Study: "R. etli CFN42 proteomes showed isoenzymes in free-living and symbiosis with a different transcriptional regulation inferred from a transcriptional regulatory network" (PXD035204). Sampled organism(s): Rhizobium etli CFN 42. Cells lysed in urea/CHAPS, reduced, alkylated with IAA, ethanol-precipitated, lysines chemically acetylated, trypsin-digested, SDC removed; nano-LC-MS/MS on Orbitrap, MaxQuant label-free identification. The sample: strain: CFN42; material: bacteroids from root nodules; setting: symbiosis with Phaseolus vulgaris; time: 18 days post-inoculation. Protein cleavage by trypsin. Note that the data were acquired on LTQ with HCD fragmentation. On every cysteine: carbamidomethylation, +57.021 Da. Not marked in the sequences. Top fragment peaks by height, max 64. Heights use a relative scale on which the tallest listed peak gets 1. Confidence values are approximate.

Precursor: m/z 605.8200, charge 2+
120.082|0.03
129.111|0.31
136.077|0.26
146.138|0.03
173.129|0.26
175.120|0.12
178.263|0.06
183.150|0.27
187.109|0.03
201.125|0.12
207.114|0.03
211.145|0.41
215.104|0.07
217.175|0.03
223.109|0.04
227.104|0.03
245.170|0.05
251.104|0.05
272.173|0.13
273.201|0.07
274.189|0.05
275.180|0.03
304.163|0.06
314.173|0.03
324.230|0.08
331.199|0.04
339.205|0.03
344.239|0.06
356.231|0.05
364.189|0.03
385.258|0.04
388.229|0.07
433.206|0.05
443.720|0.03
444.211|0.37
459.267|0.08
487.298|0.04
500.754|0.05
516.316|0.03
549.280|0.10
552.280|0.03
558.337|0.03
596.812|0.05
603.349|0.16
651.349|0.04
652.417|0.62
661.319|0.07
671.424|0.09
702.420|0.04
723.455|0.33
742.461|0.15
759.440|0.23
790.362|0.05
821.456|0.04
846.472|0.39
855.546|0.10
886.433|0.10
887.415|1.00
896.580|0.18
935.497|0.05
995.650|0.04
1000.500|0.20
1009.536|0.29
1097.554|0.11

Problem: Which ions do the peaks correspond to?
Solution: 175.120 is y1 | 304.163 is y2 | 433.206 is y3 | 661.319 is y5 | 790.362 is y6 | 887.415 is y7 | 444.211 is y7²⁺ | 1000.500 is y8 | 500.754 is y8²⁺ | 1097.554 is y9 | 549.280 is y9²⁺ | 211.145 is b2 | 324.230 is b3 | 183.150 is a2 | 596.812 is precursor-H2O²⁺

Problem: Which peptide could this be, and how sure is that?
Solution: IPLPELN(deam)EER
ID confidence: 98%